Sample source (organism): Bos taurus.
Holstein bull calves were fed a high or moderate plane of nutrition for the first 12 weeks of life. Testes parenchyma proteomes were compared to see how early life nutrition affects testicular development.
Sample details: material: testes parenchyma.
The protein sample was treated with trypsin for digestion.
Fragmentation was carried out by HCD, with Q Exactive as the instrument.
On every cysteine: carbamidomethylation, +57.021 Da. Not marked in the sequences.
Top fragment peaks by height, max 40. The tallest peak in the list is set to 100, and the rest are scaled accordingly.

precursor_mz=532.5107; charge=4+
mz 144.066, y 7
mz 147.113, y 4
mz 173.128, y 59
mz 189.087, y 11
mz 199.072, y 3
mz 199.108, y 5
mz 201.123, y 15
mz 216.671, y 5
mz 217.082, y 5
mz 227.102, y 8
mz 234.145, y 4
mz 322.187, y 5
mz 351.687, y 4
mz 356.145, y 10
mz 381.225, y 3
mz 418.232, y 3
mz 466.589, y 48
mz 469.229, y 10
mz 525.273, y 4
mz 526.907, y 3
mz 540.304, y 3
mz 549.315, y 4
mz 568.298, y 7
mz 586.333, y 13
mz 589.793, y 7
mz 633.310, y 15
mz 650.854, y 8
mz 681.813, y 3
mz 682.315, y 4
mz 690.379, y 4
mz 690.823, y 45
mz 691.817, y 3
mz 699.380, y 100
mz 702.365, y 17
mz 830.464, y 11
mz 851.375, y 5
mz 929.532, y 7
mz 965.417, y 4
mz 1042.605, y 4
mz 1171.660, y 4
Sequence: ALHPLLEDGCIEDDPAPHK
Probability correct: 0.60
Ions assigned: b3 322.187 | y5 549.315 | y1 147.113 | y3 381.225
Probable co-eluting peptide: TVPEELVKPEELSK (3+, m/z 533.30): b2 201.123 | y2 234.145 | y6 702.365 | y7 830.464 | y8 929.532 | y10 1171.660